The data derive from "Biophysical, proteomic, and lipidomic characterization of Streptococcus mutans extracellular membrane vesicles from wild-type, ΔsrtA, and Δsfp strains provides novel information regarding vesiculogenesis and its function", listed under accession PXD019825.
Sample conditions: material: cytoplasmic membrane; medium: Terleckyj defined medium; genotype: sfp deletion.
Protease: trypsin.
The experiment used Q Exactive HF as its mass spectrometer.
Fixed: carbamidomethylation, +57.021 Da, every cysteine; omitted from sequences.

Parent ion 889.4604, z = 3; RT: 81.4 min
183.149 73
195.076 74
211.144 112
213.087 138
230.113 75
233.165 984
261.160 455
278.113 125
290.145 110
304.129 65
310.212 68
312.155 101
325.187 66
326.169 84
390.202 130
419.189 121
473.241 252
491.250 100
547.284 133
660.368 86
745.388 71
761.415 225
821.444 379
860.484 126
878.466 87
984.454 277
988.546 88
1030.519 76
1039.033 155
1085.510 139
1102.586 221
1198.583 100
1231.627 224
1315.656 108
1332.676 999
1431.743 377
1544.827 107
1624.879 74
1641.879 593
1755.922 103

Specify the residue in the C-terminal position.
Arginine (R).

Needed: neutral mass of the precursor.
Mass (neutral) 2665.359 Da, computed as (m/z − 1.00728) × 3.

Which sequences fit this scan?
FIETVGTYNPLVTENQVTLKEDR, high, 99%

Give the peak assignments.
183.149,internal PL-CO
211.144,internal PL
233.165,a2
261.160,b2
278.113,internal YN
290.145,y2
310.212,internal PLV
325.187,internal NPL
390.202,b3
419.189,y3
473.241,b4-H2O
491.250,b4
547.284,y4
660.368,y5
761.415,y6
821.444,y14²⁺
860.484,y7
878.466,y15²⁺
988.546,y8
1030.519,y18-NH3²⁺
1039.033,y18²⁺
1102.586,y9
1231.627,y10
1315.656,y11-NH3
1332.676,y11
1431.743,y12
1544.827,y13
1641.879,y14
1755.922,y15

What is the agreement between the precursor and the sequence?
Error in ppm: -0.2 (calculated m/z 889.4606).

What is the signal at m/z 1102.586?
mz=1102.586; ion=y9; description=the last 9 residues (NQVTLKEDR), charge 1+